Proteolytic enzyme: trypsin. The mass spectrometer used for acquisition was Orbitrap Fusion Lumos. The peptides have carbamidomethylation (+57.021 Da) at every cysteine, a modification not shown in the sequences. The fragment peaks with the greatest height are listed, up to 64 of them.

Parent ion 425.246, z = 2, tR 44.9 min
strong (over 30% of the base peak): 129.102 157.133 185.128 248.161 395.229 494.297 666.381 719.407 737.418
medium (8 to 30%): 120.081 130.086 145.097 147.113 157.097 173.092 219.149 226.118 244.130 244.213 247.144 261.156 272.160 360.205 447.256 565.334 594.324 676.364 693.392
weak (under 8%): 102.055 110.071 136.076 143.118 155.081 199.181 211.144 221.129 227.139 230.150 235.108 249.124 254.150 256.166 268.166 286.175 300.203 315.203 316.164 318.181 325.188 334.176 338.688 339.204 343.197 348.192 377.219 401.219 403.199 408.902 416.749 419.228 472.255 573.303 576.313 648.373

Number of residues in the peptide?
Residues: 8.

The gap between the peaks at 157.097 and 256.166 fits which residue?
The spacing of 99.069 matches valine (V), whose residue mass is 99.068.

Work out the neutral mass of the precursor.
M = (m/z − 1.00728) × 2 = 848.477 Da.

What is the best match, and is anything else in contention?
{"GVVFSVNK": "almost certain"}

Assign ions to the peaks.
120.08 (immonium F); 129.10 (a2+); 130.09 (y1-NH3+); 147.11 (y1+); 157.10 (b2+); 244.13 (y2-NH3+); 256.17 (b3+); 261.16 (y2+); 316.16 (VFS-H2O internal); 334.18 (VFS internal); 338.69 (y6-NH3++); 343.20 (y3-NH3+); 447.26 (y4+); 472.26 (b5-H2O+); 576.31 (y5-H2O+); 594.32 (y5+); 676.36 (y6-NH3+); 693.39 (y6+)
Likely co-fragmented peptide: LATAVFTK (2+, m/z 425.76): 185.13 (b2+); 248.16 (y2+); 286.18 (b3+); 395.23 (y3+); 494.30 (y4+); 565.33 (y5+); 666.38 (y6+); 737.42 (y7+)